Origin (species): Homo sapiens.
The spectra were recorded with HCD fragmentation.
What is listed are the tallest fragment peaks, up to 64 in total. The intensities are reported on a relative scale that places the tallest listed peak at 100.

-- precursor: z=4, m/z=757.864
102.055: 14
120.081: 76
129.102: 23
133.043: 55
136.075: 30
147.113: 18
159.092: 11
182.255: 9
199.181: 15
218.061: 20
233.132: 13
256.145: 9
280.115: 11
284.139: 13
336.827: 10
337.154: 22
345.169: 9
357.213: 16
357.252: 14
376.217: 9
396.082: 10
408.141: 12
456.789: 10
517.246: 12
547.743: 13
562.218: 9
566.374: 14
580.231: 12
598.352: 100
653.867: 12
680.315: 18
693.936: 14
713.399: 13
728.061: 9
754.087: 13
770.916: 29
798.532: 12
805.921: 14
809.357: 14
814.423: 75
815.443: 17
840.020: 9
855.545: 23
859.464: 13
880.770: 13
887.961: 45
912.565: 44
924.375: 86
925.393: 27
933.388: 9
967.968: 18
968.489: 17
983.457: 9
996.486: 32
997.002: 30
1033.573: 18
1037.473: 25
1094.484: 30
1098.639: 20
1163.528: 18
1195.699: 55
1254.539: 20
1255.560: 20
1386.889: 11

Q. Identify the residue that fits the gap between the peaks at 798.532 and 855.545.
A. Gap: 57.013 | Match: glycine (G) | Residue mass: 57.021

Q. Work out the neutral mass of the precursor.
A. The neutral mass is 3027.427 Da, from (m/z − 1.00728) × 4.

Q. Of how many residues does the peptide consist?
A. Number of residues: 26.

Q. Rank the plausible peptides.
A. KEVC[Carbamidomethyl]YEDLGC[Carbamidomethyl]FSDTEPWGGTAIRPLK
Estimated confidence: 0.99

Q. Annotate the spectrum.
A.
mz,ion
102.055,imm(E)
120.081,imm(F)
129.102,y(1)-H2O+
133.043,imm(C(cam))
136.075,imm(Y)
147.113,y(1)+
159.092,imm(W)
218.061,internal-GC[Carbamidomethyl]
256.145,internal-PW-CO
284.139,internal-PW
357.213,b(3)+
357.252,y(3)+
408.141,internal-YED
456.789,y(9)++
517.246,b(4)+
547.743,b(9)++
598.352,y(11)++
653.867,y(12)-H2O++
680.315,b(5)+
713.399,y(13)++
770.916,y(14)++
798.532,y(7)+
805.921,y(15)-NH3++
809.357,b(6)+
814.423,y(15)++
855.545,y(8)+
887.961,y(16)++
912.565,y(9)+
924.375,b(7)+
967.968,y(17)++
996.486,y(18)++
1037.473,b(8)+
1094.484,b(9)+
1098.639,y(10)+
1195.699,y(11)+

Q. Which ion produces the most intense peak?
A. m/z 598.352 is y(11)++: the last 11 residues (PWGGTAIRPLK), charge 2+.

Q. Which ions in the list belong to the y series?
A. y1, y3, y7, y8, y9, y10, y11, y13, y14, y15, y16, y17 and y18.

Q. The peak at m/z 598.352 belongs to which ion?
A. At m/z 598.352 the ion is y(11)++, which denotes the last 11 residues (PWGGTAIRPLK), charge 2+.